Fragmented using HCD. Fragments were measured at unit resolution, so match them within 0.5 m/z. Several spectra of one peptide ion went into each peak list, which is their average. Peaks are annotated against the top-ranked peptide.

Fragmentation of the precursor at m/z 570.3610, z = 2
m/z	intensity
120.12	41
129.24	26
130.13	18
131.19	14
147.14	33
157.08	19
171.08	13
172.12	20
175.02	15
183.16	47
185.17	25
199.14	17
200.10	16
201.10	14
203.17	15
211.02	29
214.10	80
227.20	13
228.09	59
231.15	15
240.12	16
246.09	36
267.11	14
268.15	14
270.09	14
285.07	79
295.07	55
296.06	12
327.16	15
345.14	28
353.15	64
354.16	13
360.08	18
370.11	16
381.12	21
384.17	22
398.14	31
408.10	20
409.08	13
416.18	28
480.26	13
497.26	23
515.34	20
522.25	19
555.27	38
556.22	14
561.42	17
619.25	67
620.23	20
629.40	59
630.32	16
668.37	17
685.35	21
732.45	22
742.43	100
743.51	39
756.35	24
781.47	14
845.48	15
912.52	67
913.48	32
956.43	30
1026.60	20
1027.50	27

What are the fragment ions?
y1+ +K (147.14), y2+ +V (246.09), y3+ +V (345.14), y4+ +A (416.18), y5+ +V (515.34), y6+ +N (629.40), y7+ +L (742.43), y9+ +GL (912.52), y10+ +N (1026.60), b2+ +LN (228.09), b3+ +G (285.07), b4+ +L (398.14), y3-H2O+ (327.16), b2-NH3+ (211.02), b3-H2O+ (267.11), b4-NH3+ (381.12), a4+ (370.11), prec-H2O++ (561.42), y6+ 13C (630.32), y7+ 13C (743.51), y9+ 13C (913.48)

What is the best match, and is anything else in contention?
1) LNGLLNVAVVK (confidence 99%)

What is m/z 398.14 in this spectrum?
At m/z 398.14: b4+, corresponding to the first 4 residues (LNGL), charge 1+.

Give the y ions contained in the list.
y1, y2, y3, y4, y5, y6, y7, y9 and y10.

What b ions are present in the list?
b2, b3 and b4.